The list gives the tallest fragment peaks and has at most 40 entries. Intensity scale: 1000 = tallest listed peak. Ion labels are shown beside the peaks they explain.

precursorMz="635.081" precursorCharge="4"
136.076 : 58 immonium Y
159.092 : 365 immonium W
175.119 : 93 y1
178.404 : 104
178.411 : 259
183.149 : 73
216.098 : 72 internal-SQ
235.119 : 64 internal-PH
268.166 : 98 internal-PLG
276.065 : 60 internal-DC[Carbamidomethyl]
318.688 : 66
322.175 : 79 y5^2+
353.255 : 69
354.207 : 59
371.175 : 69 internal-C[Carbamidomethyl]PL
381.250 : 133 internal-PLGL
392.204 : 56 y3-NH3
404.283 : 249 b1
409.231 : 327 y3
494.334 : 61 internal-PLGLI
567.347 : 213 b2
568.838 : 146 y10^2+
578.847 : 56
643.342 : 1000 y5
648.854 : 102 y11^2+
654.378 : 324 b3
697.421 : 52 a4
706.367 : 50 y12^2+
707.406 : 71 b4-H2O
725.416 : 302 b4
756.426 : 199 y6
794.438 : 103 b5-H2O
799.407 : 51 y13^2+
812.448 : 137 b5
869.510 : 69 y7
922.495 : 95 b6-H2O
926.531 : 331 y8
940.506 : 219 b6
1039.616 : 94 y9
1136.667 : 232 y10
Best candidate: [TMTpro]-VYSASQWDC[Carbamidomethyl]PLGLIPHPHR, probability 99%
Molecular formula: C109[13C]7H174N30[15N]2O30S
Calculated monoisotopic mass: 2536.2970 Da
Observed mass: 2536.295 Da
Residues the ladder does not order: P15-H16, P17-H18

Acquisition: Sample from Homo sapiens. Experimental condition: strain: HCT116; material: cell lysate; extract: soluble fraction after 48-58 °C heat gradient; multiplexed treatments: water control, O-acetyl-ADP-ribose, ADP-ribose, nicotinamide, NAD, AMP (1 mM each). Peptides were generated by digestion with trypsin. MS/MS on Orbitrap Fusion Lumos, fragmentation by HCD.